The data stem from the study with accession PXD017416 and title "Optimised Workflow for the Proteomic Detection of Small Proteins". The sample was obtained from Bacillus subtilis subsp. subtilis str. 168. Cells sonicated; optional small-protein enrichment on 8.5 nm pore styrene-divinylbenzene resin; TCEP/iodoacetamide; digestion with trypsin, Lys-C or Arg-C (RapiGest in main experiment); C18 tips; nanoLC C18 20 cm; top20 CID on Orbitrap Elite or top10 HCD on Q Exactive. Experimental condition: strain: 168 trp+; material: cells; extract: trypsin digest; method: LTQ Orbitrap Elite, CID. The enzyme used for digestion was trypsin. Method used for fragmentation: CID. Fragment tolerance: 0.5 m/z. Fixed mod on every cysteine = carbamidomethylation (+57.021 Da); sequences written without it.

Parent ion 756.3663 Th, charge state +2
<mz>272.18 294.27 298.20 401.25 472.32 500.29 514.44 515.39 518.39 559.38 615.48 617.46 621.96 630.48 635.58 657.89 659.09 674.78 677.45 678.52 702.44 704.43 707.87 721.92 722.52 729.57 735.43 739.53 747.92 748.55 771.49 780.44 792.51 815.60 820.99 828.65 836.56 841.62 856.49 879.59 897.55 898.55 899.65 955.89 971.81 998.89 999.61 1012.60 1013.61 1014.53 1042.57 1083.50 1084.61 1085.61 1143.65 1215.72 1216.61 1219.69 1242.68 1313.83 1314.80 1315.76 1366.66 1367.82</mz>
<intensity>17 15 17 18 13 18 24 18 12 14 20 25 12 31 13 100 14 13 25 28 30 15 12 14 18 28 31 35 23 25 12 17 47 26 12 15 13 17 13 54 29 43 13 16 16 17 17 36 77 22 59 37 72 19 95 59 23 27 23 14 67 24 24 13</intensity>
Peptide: VVVMADGYYGYFK - 90%
PTMs: none
Calculated monoisotopic mass: 1510.7166 Da
Backbone bonds with an ion: 8 of 12
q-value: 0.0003
Protein: Iron(3+)-hydroxamate-binding protein FhuD (fhuD, P37580)
Location: 61-73
Protein's organism: Bacillus subtilis
Observed mass: 1510.718 Da
Order not shown by the fragments: G7-Y8, G10-Y11, F12-K13
What each peak is:
294.27	y2
298.20	b3
401.25	a4
472.32	a5
500.29	b5
514.44	y4
615.48	b6
677.45	y5
897.55	y7
1012.60	y8
1083.50	y9
1313.83	y11